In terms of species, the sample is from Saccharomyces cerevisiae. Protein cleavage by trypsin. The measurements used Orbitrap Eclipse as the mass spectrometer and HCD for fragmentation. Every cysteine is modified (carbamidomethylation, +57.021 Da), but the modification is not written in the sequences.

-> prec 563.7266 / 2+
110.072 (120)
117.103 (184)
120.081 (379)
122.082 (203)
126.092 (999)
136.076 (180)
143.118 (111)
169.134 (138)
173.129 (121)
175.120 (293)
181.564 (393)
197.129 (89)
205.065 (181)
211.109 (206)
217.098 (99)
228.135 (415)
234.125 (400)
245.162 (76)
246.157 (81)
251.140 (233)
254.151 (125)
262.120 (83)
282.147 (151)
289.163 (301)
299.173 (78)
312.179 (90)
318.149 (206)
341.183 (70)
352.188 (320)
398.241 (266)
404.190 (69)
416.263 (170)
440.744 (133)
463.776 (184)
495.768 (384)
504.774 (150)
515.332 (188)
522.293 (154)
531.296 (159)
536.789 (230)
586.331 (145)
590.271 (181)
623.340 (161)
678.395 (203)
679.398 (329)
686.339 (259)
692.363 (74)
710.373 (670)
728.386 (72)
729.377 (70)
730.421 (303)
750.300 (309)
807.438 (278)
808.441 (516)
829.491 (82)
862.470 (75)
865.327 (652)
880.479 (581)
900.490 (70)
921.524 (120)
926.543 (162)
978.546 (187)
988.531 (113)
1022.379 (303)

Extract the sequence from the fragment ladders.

Precursor: m/z 563.7266; charge: 2+; neutral mass: 1125.439 Da.

y ladder as read from the C-terminus, with water plus a proton (19.018) as the base:
y1 175.120: +156.102 = R
y2 289.163: +114.043 = N
y3 404.190: +115.027 = D
y4 590.271: +186.081 = W
y5 750.300: +160.029 = C(+57.02)
y6 865.327: +115.027 = D
Final y -> MH+: 261.12 = a gap consistent with F + N

Combined: <261.12>DCWDNR. These steps give only the mass of each gap.

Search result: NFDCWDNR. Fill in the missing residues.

NF accounts for the 261.12 gap (calc. 261.111).
The whole peptide comes to 1125.430 Da, against 1125.439 measured.

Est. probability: 99%
Ion assignments:
* 120.081 = Imm-F
* 175.120 = y1
* 234.125 = a2
* 262.120 = b2
* 289.163 = y2
* 404.190 = y3
* 590.271 = y4
* 750.300 = y5
* 865.327 = y6